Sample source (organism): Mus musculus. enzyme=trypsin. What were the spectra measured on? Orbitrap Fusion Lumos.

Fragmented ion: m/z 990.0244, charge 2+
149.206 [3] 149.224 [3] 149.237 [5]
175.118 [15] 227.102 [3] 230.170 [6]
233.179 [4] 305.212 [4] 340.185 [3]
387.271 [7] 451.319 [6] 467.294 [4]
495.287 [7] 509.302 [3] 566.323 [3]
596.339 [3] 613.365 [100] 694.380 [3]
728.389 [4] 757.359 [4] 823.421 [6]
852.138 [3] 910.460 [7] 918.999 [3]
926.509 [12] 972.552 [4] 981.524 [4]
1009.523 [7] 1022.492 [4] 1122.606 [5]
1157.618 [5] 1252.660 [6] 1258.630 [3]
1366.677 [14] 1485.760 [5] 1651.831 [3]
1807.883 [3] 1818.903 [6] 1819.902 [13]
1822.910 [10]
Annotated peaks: 175.118 = y1 | 387.271 = y3 | 613.365 = y5 | 728.389 = y6 | 495.287 = b1 | 566.323 = b2 | 694.380 = b3 | 823.421 = b4 | 910.460 = b5 | 1009.523 = b6 | 1122.606 = b7 | 1366.677 = b9 | 596.339 = y5-NH3 | 467.294 = a1 | 981.524 = a6 | 227.102 = int(PE) | 340.185 = int(PEL) | 305.212 = whole tag
Assignment: (tmtpro)-W(kyn)AQESVIEDPELVR
Estimated confidence: very likely, 90%
Share of listed intensity explained: 64% | Bonds covered: 11 of 13 | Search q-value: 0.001 | Source protein: Ryanodine receptor 2 (Ryr2, E9Q401) | Position in protein: 2068-2081 | Protein's organism: Mus musculus